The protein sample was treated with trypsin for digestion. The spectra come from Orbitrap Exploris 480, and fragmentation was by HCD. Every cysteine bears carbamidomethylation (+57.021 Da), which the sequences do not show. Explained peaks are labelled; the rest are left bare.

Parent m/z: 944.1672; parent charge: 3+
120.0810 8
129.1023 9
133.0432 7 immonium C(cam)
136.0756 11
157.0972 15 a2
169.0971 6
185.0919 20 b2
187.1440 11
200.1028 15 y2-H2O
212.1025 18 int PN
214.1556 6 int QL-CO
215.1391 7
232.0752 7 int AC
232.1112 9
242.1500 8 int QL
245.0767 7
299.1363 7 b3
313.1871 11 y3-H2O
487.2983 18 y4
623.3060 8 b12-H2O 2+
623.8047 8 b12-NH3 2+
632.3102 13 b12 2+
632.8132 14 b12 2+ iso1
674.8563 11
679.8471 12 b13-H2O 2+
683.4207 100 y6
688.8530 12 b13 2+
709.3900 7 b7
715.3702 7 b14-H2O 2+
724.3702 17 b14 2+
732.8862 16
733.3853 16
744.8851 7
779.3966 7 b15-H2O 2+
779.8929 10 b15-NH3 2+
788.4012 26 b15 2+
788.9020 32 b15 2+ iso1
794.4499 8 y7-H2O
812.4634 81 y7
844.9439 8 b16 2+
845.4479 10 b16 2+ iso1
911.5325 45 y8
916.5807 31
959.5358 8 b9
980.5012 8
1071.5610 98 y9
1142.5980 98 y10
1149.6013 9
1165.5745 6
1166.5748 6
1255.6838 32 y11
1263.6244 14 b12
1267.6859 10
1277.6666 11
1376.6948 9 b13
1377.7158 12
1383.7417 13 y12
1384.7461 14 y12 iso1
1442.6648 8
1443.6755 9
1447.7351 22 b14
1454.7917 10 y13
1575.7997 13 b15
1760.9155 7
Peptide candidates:
  SPNPSLLHLCGSLAQLACVEPVRLQA - 90%
Calculated monoisotopic mass: 2829.4630 Da | Precursor error: +5.9 ppm | Cleavages seen: 14 of 25 | Peptide ends: one end was not made by the enzyme | Residues the ladder does not order: S1-P2, P4-L7, H8-L9, C10-S12, P21-V22, R23-A26